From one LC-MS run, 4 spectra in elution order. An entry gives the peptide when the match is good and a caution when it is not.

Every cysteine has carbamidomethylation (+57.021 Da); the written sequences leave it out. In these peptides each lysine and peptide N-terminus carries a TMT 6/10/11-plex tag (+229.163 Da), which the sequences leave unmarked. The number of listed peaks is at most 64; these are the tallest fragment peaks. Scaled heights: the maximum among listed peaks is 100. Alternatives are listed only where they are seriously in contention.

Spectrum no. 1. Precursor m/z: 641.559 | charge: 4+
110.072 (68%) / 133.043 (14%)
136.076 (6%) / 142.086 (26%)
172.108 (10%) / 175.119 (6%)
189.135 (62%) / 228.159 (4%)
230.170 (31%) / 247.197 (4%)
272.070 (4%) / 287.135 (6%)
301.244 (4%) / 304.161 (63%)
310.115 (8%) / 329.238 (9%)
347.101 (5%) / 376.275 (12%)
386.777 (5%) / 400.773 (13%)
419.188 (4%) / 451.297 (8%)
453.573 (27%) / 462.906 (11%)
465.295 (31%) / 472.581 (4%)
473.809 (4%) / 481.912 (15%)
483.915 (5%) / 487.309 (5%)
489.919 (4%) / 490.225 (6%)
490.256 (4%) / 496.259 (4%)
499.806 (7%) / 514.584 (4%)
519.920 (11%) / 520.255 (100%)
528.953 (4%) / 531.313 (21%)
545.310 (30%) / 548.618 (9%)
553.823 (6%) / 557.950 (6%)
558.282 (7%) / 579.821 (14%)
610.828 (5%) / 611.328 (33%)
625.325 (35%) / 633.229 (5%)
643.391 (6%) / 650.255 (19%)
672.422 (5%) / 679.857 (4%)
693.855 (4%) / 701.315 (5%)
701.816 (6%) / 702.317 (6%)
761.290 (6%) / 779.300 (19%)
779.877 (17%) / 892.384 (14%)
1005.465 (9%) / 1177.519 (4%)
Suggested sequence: VNKECCHGDLLECADDR(+14.02) - good; or VNKECCHGDLLECADD(+14.02)R - speculative
These differ only in where the modification sits.
Modified residues: methylation on R17
Matched intensity: 70%
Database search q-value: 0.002
Organism: Mus musculus
Fragment matches, taking the likeliest candidate:
ion	m/z
y1	189.135
y2	304.161
y3	419.188
y4	490.225
y5	650.255
y6	779.300
y7	892.384
y8	1005.465
y10	1177.519
b1	329.238
b3 2+	400.773
b4 2+	465.295
b5 2+	545.310
b6 2+	625.325
b7 2+	693.855
b7 3+	462.906
b8 3+	481.912
b9 2+	779.877
b9 3+	520.255
b10 3+	557.950
y1-NH3	172.108
y2-NH3	287.135
y5-NH3	633.229
y6-H2O	761.290
a1	301.244
HGD internal	310.115
CAD internal	347.101
KE internal	487.309
imm(H)	110.072
imm(C(cam))	133.043
cleaved tag	230.170
b10 3+ isotope	558.282

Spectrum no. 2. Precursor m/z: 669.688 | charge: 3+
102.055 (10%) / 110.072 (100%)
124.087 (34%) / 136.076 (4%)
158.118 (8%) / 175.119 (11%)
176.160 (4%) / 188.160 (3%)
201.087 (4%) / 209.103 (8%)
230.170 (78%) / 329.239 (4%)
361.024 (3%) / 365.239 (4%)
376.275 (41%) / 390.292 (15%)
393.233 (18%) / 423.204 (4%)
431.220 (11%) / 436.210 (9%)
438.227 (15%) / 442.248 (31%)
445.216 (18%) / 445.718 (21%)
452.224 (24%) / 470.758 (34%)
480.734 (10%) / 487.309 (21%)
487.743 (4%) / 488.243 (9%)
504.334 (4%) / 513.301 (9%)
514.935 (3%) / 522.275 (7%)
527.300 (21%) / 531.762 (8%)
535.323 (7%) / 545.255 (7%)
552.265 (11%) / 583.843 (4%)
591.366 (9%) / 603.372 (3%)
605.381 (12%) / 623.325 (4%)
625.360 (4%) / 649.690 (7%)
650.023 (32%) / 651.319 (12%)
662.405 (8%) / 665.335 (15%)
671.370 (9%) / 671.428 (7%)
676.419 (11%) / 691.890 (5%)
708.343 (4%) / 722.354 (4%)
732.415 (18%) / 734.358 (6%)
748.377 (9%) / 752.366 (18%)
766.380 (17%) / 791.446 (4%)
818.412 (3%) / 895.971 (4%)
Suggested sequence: YEE(+14.02)THAELEASQK - tentative; or YEETHAE(+14.02)LEASQK - speculative
These differ only in where the modification sits.
Fragment matches, taking the likeliest candidate:
ion	m/z
y1	376.275
y2	504.334
y3	591.366
y4	662.405
y5	791.446
b1	393.233
b2	522.275
b3	665.335
b4	766.380
b5 2+	452.224
b6 2+	487.743
b7 2+	552.265
b11 2+	752.366
y2-NH3	487.309
b4-H2O	748.377
a1	365.239
imm(E)	102.055
imm(H)	110.072
imm(Y)	136.076
cleaved tag	230.170

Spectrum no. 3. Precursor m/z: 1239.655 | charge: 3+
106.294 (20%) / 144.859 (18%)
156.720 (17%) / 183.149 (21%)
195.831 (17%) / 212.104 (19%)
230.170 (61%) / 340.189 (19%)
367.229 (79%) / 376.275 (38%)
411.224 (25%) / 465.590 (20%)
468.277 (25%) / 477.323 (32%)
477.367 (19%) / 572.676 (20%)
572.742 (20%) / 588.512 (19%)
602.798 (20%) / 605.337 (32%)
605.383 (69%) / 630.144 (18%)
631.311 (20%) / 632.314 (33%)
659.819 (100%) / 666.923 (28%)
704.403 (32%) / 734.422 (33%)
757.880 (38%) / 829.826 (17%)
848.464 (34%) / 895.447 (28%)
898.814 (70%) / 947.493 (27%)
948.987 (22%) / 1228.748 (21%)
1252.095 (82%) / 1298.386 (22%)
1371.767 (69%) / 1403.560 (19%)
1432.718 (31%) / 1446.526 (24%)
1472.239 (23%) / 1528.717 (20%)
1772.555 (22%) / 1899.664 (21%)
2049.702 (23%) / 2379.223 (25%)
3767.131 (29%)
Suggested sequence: HTHVQDGEAGGITQQIGATNVPLEAINEQTK picked at isotope +2 - fair; or HTHVQDGEAGGITQQ(+0.98)IGATNVPLEAINEQTK picked at isotope +1 - speculative; or HTHVQDGEAGGITQ(+0.98)QIGATNVPLEAINEQTK picked at isotope +1 - speculative
Deamidation and a 13C precursor both add about 1 Da.
Organism: Mus musculus
Fragment matches, taking the likeliest candidate:
ion	m/z
y1	376.275
y2	477.323
y3	605.383
y4	734.422
y5	848.464
y10	1371.767
b1	367.229
b2	468.277
b3	605.337
b4	704.403
b6	947.493
b9 2+	602.798
b10 2+	631.311
b11 2+	659.819
b13-H2O 2+	757.880
PLE internal	340.189
PLEA internal	411.224
cleaved tag	230.170

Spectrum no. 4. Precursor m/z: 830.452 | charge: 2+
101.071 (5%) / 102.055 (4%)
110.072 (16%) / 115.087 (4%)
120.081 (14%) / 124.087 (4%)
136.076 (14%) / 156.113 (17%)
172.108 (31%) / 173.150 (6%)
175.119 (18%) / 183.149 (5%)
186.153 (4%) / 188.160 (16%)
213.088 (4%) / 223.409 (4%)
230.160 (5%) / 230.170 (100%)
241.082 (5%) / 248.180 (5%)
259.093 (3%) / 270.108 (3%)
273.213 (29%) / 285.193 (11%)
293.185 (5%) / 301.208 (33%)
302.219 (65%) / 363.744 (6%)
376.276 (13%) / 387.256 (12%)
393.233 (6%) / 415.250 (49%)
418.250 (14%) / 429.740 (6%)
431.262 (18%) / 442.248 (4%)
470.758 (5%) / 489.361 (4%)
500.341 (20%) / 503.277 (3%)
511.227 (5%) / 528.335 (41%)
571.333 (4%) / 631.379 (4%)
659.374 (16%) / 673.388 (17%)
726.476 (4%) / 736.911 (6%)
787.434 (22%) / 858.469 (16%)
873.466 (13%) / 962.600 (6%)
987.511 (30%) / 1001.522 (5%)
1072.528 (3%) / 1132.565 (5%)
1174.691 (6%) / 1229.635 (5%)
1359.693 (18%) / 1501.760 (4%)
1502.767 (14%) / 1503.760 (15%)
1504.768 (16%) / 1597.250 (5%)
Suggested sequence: ANLMQAEIEE(+14.02)LR - tentative; or ANLMQAEIEELR(+14.02) - speculative
These differ only in where the modification sits.
Organism: Mus musculus
Fragment matches, taking the likeliest candidate:
ion	m/z
y1	175.119
y3	431.262
y5	673.388
y7	873.466
y8	1001.522
y9	1132.565
y11	1359.693
b1	301.208
b2	415.250
b3	528.335
b4	659.374
b5	787.434
b6	858.469
b7	987.511
b9	1229.635
a1	273.213
a2	387.256
a3	500.341
a4	631.379
imm(Q)	101.071
imm(E)	102.055
cleaved tag	230.170

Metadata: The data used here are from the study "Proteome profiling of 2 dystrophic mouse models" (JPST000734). Sample origin: Mus musculus. Recorded for this sample: strain: C57BL/6 background; material: tibialis anterior muscle; health: mixed: healthy and Duchenne muscular dystrophy models; multiplexed genotypes: wild type, mdx, mdx52 (3 mice each); fraction: IEF fraction 71. The sample was digested using trypsin. Acquired on Q Exactive with HCD.